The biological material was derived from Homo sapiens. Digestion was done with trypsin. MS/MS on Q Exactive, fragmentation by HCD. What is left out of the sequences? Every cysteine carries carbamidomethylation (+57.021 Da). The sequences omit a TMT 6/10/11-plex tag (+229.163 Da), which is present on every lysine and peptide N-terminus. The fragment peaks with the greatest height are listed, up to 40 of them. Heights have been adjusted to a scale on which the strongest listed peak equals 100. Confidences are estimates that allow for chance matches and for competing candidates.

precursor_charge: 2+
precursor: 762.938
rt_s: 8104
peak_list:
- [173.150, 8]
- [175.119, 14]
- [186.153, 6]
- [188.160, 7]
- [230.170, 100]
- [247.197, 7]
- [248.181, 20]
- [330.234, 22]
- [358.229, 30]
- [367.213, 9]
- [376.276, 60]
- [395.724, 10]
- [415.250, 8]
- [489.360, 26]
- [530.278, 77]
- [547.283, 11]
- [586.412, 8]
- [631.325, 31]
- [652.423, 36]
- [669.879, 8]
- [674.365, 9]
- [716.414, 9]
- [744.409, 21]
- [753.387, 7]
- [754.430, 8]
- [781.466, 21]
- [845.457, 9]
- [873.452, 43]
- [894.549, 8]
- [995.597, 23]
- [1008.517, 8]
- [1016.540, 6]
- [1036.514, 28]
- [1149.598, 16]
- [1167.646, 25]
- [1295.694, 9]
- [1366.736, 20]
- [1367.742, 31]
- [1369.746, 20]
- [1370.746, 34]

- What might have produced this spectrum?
  QGDTIEYLK
ID confidence: 0.99

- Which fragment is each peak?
  tag ion 230.170
a1 330.234
b1 358.229
y1 376.276
b2 415.250
y2 489.360
b3 530.278
b4 631.325
y3 652.423
a5 716.414
b5 744.409
parent-NH3^2 754.430
y4 781.466
a6 845.457
b6 873.452
y5 894.549
y6 995.597
a7 1008.517
b7 1036.514
b8 1149.598
y8 1167.646

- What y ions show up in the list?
  y1, y2, y3, y4, y5, y6 and y8.

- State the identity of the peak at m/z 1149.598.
  What appears at m/z 1149.598 is b8, namely the first 8 residues (QGDTIEYL), charge 1+.

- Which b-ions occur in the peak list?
  b1, b2, b3, b4, b5, b6, b7 and b8.